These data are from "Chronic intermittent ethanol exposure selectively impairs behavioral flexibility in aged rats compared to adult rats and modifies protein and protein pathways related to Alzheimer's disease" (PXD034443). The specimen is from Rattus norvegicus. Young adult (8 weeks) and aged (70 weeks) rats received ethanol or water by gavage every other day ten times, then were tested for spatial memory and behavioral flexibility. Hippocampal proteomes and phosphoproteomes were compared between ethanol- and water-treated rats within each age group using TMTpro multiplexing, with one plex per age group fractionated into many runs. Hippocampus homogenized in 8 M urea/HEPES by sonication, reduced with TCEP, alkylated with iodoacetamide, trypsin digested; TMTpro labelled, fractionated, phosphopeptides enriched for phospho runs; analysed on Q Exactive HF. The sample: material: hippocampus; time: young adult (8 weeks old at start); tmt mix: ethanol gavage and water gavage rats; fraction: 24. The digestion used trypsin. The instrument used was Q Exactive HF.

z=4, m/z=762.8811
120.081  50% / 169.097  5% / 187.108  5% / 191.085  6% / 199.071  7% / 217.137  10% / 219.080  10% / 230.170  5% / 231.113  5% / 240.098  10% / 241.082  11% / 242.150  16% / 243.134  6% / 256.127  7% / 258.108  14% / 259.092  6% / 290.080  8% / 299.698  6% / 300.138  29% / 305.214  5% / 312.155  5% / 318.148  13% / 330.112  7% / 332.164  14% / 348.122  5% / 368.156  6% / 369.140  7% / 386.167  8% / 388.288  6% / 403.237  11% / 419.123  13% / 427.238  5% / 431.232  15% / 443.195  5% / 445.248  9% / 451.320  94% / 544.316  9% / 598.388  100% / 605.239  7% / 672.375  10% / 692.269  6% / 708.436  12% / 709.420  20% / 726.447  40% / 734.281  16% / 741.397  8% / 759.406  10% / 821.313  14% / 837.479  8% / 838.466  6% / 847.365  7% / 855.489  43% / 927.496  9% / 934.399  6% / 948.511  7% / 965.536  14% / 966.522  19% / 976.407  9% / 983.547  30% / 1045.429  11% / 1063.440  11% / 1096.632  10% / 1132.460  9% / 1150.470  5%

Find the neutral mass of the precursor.
That works out to 3047.495 Da: (m/z − 1.00728) × 4.

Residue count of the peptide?
It contains 23 residues.

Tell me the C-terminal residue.
It is lysine (K).

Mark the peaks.
451.320 = y1, 598.388 = y2, 299.698 = y2++, 726.447 = y3, 855.489 = y4, 983.547 = y5, 1096.632 = y6, 187.108 = b2, 318.148 = b3, 431.232 = b4, 544.316 = b5, 672.375 = b6, 759.406 = b7, 927.496 = b9, 708.436 = y3-H2O, 709.420 = y3-NH3, 837.479 = y4-H2O, 838.466 = y4-NH3, 965.536 = y5-H2O, 966.522 = y5-NH3, 169.097 = b2-H2O, 300.138 = b3-H2O, 741.397 = b7-H2O, 403.237 = a4, 191.085 = internal SM-CO, 219.080 = internal SM, 240.098 = internal QE-H2O, 241.082 = internal EE-H2O, 242.150 = internal LQ, 243.134 = internal EL, 256.127 = internal SPA, 258.108 = internal QE, 259.092 = internal EE, 290.080 = internal C[+57.0215]E, 330.112 = internal ESM-H2O, 332.164 = internal SMI, 348.122 = internal ESM, 368.156 = internal QEQ-H2O, 386.167 = internal QEQ, 419.123 = internal C[+57.0215]EE, 445.248 = internal SMIL, 605.239 = internal PAFC[+57.0215]E, 734.281 = internal PAFC[+57.0215]EE, 120.081 = F immonium, 305.214 = cleaved tag

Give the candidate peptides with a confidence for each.
VSMILQSPAFC[+57.0215]EELESMIQEQFK[+304.2071], almost certain, 99%

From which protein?
Alpha-adducin (Add1, Q63028), residues 58 to 80.

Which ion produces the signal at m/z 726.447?
m/z 726.447 is due to y3, that is, the last 3 residues (QFK), charge 1+.

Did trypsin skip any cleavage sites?
Missed cleavages: none.

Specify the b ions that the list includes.
b2, b3, b4, b5, b6, b7 and b9.